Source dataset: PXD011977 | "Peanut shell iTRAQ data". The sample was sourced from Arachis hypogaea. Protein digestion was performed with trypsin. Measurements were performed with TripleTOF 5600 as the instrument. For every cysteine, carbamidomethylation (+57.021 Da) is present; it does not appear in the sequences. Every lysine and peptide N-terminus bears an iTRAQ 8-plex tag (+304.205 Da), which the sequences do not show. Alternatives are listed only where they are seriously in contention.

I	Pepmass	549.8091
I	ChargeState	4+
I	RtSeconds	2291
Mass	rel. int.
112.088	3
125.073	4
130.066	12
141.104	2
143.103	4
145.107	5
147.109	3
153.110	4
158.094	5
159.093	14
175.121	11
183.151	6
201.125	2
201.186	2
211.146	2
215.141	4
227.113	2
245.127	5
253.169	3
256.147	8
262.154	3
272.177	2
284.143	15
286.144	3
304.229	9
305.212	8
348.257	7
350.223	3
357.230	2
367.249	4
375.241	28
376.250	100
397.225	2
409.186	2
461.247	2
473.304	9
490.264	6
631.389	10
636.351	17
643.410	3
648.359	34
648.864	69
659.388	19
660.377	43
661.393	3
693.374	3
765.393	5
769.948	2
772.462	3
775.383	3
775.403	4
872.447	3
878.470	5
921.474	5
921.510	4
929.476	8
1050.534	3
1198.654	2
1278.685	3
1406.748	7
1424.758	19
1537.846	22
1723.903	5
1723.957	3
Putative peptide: APWLEPLRGPN[+0.9840]GLDLSR
Est. probability: 99%
Monoisotopic mass: 2195.2006 Da
Matched intensity: 72%
Backbone bonds with an ion: 14 of 16
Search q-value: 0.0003
Measured neutral mass: 2195.207 Da
Residues whose order the peaks leave open: L7-R8, G12-L13
Ions assigned:
| m/z | ion |
|---|---|
| 112.088 | imm(R-NH3) |
| 158.094 | y1-NH3 |
| 159.093 | imm(W) |
| 175.121 | y1 |
| 183.151 | internal-PL-CO |
| 201.125 | internal-LS |
| 211.146 | internal-PL |
| 245.127 | y2-NH3 |
| 256.147 | internal-PW-CO |
| 262.154 | y2 |
| 284.143 | internal-PW |
| 305.212 | cleaved tag |
| 348.257 | a1 |
| 357.230 | y3-H2O |
| 367.249 | internal-PLR |
| 375.241 | y3 |
| 376.250 | b1 |
| 397.225 | internal-PWL |
| 473.304 | b2 |
| 490.264 | y4 |
| 631.389 | a3 |
| 636.351 | internal-PLRGPN[+0.9840] |
| 648.359 | y12^2+ |
| 659.388 | b3 |
| 660.377 | y6 |
| 772.462 | b4 |
| 775.403 | y7 |
| 872.447 | y8 |
| 929.476 | y9 |
| 1198.654 | y11 |
| 1278.685 | y12-NH3 |
| 1406.748 | y13-H2O |
| 1424.758 | y13 |
| 1537.846 | y14 |
| 1723.903 | y15 |